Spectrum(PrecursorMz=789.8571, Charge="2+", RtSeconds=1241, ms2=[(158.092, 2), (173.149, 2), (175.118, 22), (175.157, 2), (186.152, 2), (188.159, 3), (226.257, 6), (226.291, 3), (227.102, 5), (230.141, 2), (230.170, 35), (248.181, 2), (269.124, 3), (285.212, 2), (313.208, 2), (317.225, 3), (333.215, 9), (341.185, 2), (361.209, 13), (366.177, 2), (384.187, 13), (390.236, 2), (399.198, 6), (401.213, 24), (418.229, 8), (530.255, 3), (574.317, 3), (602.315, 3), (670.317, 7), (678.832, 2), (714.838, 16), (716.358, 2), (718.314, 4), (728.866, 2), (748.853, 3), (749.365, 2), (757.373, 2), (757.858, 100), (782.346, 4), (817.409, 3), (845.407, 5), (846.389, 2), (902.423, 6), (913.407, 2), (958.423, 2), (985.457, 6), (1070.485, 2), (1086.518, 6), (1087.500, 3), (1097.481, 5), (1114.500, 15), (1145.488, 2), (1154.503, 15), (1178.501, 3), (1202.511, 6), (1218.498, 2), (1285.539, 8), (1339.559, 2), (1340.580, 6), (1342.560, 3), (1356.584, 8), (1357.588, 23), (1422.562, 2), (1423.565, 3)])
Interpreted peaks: y1 +R 175.118, y3 +PE 401.213, y4 +E 530.255, y12 1218.498, b1 +[TMT6plex]-M 361.209, b2 +G 418.229, b4 +PS 602.315, b6 +GG 716.358, b7 +E 845.407, b8 +G 902.423, b10 +M[Oxidation]E 1178.501, y1-17 158.092, y3-17 384.187, y6-64 670.317, y11-64 1097.481, y12-64 1154.503, b9-64 985.457, b10-64 1114.500, a1 333.215, a2 390.236, a4 574.317, a7 817.409, precursor-64^2 757.858, whole tag 230.170
Candidates, best first:
1. [TMT6plex]-MGPSGGEGM[Oxidation]EPER, 0.99
Monoisotopic mass: 1577.7017 Da; Precursor error: -1.3 ppm; Matched intensity: 65%; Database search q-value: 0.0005; Protein: LIM and SH3 domain protein 1 (LASP1, Q14847); Protein positions: 131-143; Neutral mass: 1577.700 Da; Stretches of unproven order: P3-S4, P11-E12

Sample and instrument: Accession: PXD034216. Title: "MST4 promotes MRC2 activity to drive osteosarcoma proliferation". Organism: Homo sapiens. Recorded for this sample: strain: SaOS-2; material: osteosarcoma cells; tmt mix: MST4 overexpression and empty vector control, three replicates each. Digested with trypsin. Peptides were fragmented with HCD and the spectra were recorded on Orbitrap Fusion.